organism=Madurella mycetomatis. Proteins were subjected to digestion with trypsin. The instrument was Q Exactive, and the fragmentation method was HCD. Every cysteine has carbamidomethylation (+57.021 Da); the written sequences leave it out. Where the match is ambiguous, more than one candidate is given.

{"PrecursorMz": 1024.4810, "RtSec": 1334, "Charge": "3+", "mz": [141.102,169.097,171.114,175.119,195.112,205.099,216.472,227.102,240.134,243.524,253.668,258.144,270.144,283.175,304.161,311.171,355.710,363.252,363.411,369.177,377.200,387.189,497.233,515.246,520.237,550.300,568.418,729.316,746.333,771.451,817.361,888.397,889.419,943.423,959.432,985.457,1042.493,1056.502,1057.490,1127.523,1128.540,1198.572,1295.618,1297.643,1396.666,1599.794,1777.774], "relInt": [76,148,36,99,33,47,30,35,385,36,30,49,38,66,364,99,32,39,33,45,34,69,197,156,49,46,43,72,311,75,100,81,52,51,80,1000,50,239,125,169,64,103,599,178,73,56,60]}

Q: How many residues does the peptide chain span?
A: Its length is 29 residues.

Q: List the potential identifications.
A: [Acetyl]-SEKQPETTKSEADTTTPAAAPAAPETDER
Estimated confidence: 0.98

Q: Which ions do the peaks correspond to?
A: 175.119 is y1+ +R; 304.161 is y2+ +E; 520.237 is y4+ +TD; 746.333 is y6+ +PE; 817.361 is y7+ +A; 888.397 is y8+ +A; 985.457 is y9+ +P; 1056.502 is y10+ +A; 1127.523 is y11+ +A; 1198.572 is y12+ +A; 1295.618 is y13+ +P; 1396.666 is y14+ +T; 387.189 is b3+ +[Acetyl]-SEK; 515.246 is b4+ +Q; 943.423 is b8+; 729.316 is y6-NH3+; 369.177 is b3-H2O+; 497.233 is b4-H2O+; 141.102 is int(PA-CO); 169.097 is int(PA); 227.102 is int(PE); 240.134 is int(PAA); 258.144 is int(EK); 270.144 is int(TPA); 311.171 is int(PAAA)

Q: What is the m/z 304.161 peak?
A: Ion y2+ is the peak at m/z 304.161: the last 2 residues (ER), charge 1+.

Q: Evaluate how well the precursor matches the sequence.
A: The theoretical m/z is 1024.4811, which gives an error of -0.1 ppm.

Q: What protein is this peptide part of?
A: Demethylmenaquinone methyltransferase (MMYC01_209823, A0A175VRC5), residues 2 to 30.